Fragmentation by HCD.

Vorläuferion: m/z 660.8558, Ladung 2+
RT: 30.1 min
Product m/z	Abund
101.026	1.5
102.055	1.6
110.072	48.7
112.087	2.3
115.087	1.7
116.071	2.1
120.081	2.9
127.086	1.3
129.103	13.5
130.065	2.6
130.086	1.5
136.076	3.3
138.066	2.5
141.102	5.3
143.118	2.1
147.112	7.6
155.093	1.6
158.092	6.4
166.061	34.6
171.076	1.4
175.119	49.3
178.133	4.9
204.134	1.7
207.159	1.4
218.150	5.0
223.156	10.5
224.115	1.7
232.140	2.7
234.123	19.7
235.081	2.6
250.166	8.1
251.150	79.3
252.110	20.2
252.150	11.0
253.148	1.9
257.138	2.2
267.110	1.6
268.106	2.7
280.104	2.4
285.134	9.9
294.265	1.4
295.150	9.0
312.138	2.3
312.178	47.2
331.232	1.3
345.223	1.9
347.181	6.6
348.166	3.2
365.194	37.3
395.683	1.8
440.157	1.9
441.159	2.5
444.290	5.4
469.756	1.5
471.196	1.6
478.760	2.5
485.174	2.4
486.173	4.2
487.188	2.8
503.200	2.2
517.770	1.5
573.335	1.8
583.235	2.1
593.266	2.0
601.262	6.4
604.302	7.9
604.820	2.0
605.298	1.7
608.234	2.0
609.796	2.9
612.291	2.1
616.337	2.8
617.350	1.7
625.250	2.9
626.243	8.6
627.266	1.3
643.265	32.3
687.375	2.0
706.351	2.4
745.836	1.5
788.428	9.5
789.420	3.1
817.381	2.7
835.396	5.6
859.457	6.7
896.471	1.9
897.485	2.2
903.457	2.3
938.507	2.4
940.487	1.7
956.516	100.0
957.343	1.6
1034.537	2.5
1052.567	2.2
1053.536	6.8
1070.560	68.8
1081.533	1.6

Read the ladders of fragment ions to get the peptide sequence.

The precursor at m/z 660.8558 with charge 2+ has a neutral mass of 1319.697 Da.

Start at 19.018 (water plus a proton) and follow the y series from the C-terminus:
y1 175.119: +156.101 = R
y2 232.140: +57.021 = G
y3 345.223: +113.083 = L/I
y4 444.290: +99.067 = V
y5 573.335: +129.045 = E
y6 687.375: +114.040 = N
y7 788.428: +101.053 = T
y8 859.457: +71.029 = A
y9 956.516: +97.059 = P
y10 1070.560: +114.044 = N
What is left from the last y ion to MH+: 250.14 = a gap (could be H + L/I, in either order)

We read the b series from the N-terminus, starting from a proton (1.007):
b2 251.150: +250.143 = a gap (could be H + L/I, in either order)
b3 365.194: +114.044 = N

Sequence with mass gaps: <gap 250.143>NPATNEVLGR. Leu and Ile weigh the same, so both are written L.

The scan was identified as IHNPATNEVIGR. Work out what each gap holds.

250.143 Da is IH, whose residues add up to 250.143.
Peptide mass: 1319.695 Da (calculated).

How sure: near certain
Matched peaks: 102.055 is immonium E, 110.072 is immonium H, 112.087 is immonium R-17, 158.092 is y1-17, 175.119 is y1, 223.156 is a2, 224.115 is int HN-28, 232.140 is y2, 251.150 is b2, 252.110 is int HN, 345.223 is y3, 347.181 is b3-18, 348.166 is b3-17, 365.194 is b3, 444.290 is y4, 469.756 is y9-18^2+, 478.760 is y9^2+, 573.335 is y5, 604.302 is y11^2+, 687.375 is y6, 788.428 is y7, 859.457 is y8, 938.507 is y9-18, 956.516 is y9, 1053.536 is y10-17, 1070.560 is y10